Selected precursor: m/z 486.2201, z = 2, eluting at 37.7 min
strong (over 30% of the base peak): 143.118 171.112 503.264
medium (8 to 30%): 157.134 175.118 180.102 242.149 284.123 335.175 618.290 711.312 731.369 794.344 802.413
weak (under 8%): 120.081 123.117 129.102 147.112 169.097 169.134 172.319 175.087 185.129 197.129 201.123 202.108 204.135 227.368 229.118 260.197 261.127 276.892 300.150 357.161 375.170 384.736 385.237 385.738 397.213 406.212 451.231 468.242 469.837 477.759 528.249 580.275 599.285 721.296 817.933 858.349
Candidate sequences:
- IM[+15.9949]MEFER - fairly high
Modified residues: oxidation on M2 | Elemental formula: C41H66N10O13S2 | Share of listed intensity explained: 12%
Ion assignments:
  120.081 Imm-F
  175.118 y1
  197.129 b2-CH4SO
  261.127 b2
  451.231 y3
  580.275 y4
  711.312 y5
  858.349 y6
Probable co-eluting peptide: GIALDPAMGK, charge 2, m/z 486.76; its peaks: y1 147.112, b2 171.112, y2 204.135, b3 242.149, y3 335.175, y4 406.212, y5 503.264, y6 618.290, y8 802.413

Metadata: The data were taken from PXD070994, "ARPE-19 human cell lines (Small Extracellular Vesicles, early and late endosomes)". The sample was sourced from Homo sapiens. Sample details: strain: ARPE-19; material: late endosomes; genotype: wild type. Proteins were proteolysed with trypsin. What were the spectra measured on? Q Exactive HF.